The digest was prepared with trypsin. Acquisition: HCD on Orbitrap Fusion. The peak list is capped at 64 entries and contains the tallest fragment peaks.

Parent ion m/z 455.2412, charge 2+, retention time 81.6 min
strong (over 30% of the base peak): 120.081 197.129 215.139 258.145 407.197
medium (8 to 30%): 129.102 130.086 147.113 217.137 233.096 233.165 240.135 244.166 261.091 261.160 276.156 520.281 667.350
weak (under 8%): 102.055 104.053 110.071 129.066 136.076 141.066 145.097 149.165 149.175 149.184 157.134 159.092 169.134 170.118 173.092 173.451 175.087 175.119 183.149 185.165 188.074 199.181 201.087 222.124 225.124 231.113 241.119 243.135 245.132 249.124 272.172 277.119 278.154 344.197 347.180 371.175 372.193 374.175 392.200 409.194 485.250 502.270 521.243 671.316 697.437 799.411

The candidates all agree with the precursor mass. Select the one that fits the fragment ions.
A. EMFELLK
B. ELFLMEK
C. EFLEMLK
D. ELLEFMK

B = ELFLMEK.

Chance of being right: 0.98
Interpreted peaks:
a1	102.055
immonium M	104.053
immonium F	120.081
y1-H2O	129.102
y1-NH3	130.086
y1	147.113
a2	215.139
internal LM-CO	217.137
b2-H2O	225.124
internal ME-CO	233.096
internal LF-CO	233.165
b2	243.135
internal LM	245.132
y2-H2O	258.145
internal ME	261.091
internal LF	261.160
y2	276.156
b3-H2O	372.193
internal LME	374.175
internal FLM	392.200
y3	407.197
y4-H2O	502.270
y4	520.281
internal FLME	521.243
y5	667.350